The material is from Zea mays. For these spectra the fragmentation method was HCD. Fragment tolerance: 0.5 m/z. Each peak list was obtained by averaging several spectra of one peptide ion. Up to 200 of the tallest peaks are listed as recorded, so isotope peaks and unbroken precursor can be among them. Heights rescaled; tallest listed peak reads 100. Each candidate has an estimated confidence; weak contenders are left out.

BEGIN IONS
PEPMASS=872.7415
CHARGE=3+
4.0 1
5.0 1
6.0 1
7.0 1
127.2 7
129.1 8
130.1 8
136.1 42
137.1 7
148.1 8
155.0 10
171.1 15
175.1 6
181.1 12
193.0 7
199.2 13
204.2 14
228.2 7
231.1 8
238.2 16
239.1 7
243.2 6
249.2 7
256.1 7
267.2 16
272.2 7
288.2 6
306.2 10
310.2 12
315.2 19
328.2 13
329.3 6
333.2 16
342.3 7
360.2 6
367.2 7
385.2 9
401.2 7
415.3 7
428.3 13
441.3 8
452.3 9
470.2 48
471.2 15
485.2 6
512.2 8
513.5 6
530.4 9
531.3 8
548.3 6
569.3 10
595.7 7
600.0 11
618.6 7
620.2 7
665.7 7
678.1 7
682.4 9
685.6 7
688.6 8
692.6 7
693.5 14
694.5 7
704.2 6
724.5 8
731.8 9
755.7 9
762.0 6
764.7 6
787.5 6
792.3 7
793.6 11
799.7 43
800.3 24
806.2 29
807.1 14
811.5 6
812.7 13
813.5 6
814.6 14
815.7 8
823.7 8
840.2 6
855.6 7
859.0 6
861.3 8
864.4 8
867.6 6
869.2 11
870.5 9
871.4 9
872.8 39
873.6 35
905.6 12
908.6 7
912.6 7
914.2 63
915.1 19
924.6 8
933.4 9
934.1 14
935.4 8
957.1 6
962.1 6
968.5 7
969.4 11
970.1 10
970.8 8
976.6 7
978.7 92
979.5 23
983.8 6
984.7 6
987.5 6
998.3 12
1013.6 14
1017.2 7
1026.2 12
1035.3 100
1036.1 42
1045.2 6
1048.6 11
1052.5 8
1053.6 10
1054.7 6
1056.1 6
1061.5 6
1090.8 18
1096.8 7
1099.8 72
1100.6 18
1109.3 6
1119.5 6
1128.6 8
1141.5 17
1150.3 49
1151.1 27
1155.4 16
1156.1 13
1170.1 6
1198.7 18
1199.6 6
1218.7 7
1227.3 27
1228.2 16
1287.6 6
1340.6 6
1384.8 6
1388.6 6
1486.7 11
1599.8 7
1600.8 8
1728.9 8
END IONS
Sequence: YGPTEIESEYRYDTTELVHEGK
Confidence in the match: 0.99
PTMs: none | Intensity explained: 37%
Ion assignments: {"204.2": "y2", "333.2": "y3", "470.2": "y4", "569.3": "y5", "682.4": "y6", "811.5": "y7", "912.6": "y8", "1013.6": "y9", "1128.6": "y10", "724.5": "y12^2+", "806.2": "y13^2+", "870.5": "y14^2+", "914.2": "y15^2+", "978.7": "y16^2+", "1035.3": "y17^2+", "1099.8": "y18^2+", "1150.3": "y19^2+", "799.7": "y20^3+", "548.3": "b5", "129.1": "y1-H2O", "130.1": "y1-NH3", "315.2": "y3-H2O", "1026.2": "y17-H2O^2+", "401.2": "b4-H2O", "193.0": "a2", "136.1": "imm Y", "471.2": "y4 M+1"}